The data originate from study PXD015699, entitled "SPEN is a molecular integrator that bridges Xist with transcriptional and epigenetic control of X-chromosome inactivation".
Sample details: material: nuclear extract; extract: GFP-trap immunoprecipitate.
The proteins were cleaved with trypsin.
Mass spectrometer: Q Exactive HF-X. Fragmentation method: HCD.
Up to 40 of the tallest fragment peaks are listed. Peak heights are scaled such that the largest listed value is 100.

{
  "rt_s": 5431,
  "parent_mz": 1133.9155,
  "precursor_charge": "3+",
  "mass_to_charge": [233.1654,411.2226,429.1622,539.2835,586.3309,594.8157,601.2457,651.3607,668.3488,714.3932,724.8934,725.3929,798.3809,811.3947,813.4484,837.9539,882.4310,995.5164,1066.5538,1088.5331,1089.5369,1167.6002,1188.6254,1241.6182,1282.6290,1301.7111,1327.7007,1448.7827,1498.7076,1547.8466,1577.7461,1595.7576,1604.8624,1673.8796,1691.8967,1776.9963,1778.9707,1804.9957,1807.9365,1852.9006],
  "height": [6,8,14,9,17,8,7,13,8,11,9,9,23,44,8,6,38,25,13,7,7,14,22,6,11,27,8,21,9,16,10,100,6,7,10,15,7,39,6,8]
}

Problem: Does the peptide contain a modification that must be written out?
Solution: No, none.

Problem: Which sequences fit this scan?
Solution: LFGTLLEREELFVGSLPSEDTALAGSQGATYK [firm]

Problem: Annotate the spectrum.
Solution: [(1595.7576, "y16"), (811.3947, "y8"), (1804.9957, "b16"), (882.4310, "y9"), (1301.7111, "b11"), (995.5164, "y10"), (798.3809, "y16++"), (1188.6254, "b10"), (1448.7827, "b12"), (1547.8466, "b13"), (1776.9963, "a16"), (429.1622, "PSED internal"), (1167.6002, "y12"), (1066.5538, "y11"), (651.3607, "b11++"), (1282.6290, "y13"), (1577.7461, "y16-H2O"), (1691.8967, "b15"), (539.2835, "y5"), (725.3929, "b12++ isotope"), (724.8934, "b12++"), (1498.7076, "y15"), (594.8157, "b10++"), (1852.9006, "y19"), (411.2226, "y3"), (1673.8796, "b15-H2O"), (601.2457, "PSEDTA internal"), (1604.8624, "b14"), (233.1654, "a2")]

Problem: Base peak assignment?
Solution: m/z 1595.7576 is assigned as y16, that is, the last 16 residues (PSEDTALAGSQGATYK), charge 1+.